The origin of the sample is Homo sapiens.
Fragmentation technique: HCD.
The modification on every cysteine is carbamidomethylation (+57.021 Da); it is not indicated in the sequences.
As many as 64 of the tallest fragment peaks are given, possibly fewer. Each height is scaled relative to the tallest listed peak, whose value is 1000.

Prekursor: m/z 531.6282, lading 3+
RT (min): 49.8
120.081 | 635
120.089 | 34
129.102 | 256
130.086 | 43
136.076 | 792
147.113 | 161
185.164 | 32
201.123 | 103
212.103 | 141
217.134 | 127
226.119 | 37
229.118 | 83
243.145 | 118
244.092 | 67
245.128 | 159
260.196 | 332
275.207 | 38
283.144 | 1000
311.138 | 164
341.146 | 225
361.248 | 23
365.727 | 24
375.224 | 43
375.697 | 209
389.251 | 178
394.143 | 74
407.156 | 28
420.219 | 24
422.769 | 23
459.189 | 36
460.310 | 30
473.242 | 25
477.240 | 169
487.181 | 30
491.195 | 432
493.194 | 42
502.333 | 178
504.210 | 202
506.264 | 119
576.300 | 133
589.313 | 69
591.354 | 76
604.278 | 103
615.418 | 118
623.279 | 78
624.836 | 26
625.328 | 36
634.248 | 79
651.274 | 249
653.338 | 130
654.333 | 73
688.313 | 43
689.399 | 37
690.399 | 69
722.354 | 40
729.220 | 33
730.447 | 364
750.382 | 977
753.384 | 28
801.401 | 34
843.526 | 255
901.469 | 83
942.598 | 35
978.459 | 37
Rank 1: PNEYFVLDIINKK [0.99]
Mods: none
Molecular formula: C75H117N17O21
Monoisotopic mass: 1591.8610 Da
Species: Homo sapiens
Peak identities:
- imm Y, 136.076
- imm F, 120.081
- y6, 730.447
- y1-H2O, 129.102
- y7, 843.526
- b5, 651.274
- b3, 341.146
- b4, 504.210
- y4, 502.333
- y3, 389.251
- y1, 147.113
- b2, 212.103
- y5, 615.418
- b5-NH3, 634.248
- a5, 623.279
- y1-NH3, 130.086
- y2, 275.207
- b8, 978.459
- y8, 942.598
- b4-NH3, 487.181
- int(NEY), 407.156
- y6^2, 365.727